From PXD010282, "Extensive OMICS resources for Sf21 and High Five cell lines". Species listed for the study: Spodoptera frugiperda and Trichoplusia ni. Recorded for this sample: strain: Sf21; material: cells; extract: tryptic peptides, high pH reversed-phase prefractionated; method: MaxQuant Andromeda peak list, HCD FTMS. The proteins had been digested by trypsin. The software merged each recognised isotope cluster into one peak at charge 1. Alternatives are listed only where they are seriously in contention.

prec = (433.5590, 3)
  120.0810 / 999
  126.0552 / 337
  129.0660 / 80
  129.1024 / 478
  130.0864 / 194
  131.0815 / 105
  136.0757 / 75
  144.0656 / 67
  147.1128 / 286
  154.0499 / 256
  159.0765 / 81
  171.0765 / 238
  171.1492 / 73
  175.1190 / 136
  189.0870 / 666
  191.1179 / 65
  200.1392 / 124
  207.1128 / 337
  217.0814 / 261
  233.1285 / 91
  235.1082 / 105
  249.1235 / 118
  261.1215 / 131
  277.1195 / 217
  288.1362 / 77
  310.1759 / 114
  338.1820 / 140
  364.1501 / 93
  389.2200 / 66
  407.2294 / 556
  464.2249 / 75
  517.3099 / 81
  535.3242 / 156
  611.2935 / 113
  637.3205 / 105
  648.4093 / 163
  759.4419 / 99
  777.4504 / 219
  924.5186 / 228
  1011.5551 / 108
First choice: SEASFEIKPYK, near certain, 99%
Bonds covered: 9 of 10
Neutral mass: 1297.655 Da
Stretches of unproven order: S1-E2
Explained peaks: 147.11 is y1 | 310.18 is y2 | 407.23 is y3 | 535.32 is y4 | 648.41 is y5 | 777.45 is y6 | 924.52 is y7 | 1011.56 is y8 | 217.08 is b2 | 129.10 is y1-H2O | 130.09 is y1-NH3 | 389.22 is y3-H2O | 517.31 is y4-H2O | 759.44 is y6-H2O | 189.09 is a2 | 131.08 is int(AS-CO) | 159.08 is int(AS) | 207.11 is int(SF-CO) | 233.13 is int(PY-CO) | 235.11 is int(SF) | 249.12 is int(FE-CO) | 261.12 is int(PY) | 277.12 is int(FE) | 364.15 is int(SFE) | 120.08 is immonium F | 136.08 is immonium Y